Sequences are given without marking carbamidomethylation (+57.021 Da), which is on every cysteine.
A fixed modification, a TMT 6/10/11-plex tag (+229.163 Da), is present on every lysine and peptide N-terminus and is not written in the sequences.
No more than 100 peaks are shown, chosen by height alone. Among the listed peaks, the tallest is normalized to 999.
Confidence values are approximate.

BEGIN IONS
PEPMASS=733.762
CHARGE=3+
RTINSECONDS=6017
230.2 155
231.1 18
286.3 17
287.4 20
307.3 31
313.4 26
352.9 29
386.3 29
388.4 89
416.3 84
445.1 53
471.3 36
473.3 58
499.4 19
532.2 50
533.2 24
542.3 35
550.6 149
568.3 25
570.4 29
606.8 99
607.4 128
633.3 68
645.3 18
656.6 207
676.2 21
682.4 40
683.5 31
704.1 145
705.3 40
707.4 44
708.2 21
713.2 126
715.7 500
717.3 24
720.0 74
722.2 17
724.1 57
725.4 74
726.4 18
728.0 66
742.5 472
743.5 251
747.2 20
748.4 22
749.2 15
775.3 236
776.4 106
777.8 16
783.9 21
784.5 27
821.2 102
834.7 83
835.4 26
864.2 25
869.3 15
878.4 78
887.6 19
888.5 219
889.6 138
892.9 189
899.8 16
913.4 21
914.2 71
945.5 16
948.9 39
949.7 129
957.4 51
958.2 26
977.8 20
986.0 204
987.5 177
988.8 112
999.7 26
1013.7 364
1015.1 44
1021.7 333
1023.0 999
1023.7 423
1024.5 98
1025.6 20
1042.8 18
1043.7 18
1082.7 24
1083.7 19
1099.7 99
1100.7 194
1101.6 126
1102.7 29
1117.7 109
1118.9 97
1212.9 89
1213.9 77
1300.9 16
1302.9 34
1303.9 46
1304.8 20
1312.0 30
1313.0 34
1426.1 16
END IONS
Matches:
1. GEGCAALVLKPLSAAQR (confident)
Elemental formula: C90[13C]8H169N25[15N]2O27S
Monoisotopic mass: 2198.2611 Da
Cleavages seen: 9 of 16
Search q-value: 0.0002
From protein: Narbonolide/10-deoxymethynolide synthase PikA1 (PAPYR_8948, A0ABQ8U9J5)
Observed mass: 2198.264 Da
Residues the ladder does not order: G1-E2, P11-L12, S13-R17
Marked peaks: 388.4 is a2 or b6++ | 416.3 is b2 | 473.3 is b3 | 532.2 is y5 | 533.2 is y5 isotope | 550.6 is y8++ | 606.8 is y9++ | 633.3 is b4 | 656.6 is y10++ | 704.1 is y11-H2O++ | 713.2 is y11++ | 742.5 is y7 | 743.5 is y7 isotope | 775.3 is b6 | 776.4 is b6 isotope | 834.7 is b12++ | 864.2 is y14++ | 888.5 is b7 | 889.6 is b7 isotope | 892.9 is y15++ | 987.5 is b8 | 1099.7 is y8 | 1100.7 is b9 | 1101.6 is b9 isotope | 1212.9 is y9 | 1213.9 is y9 isotope | 1312.0 is y10

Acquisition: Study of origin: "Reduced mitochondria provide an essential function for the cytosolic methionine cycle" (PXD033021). The sample originates from Paratrimastix pyriformis. Proteolysis was carried out with trypsin. Measured on Orbitrap Fusion (CID). Fragment masses are of low resolution, good to about 0.5 m/z.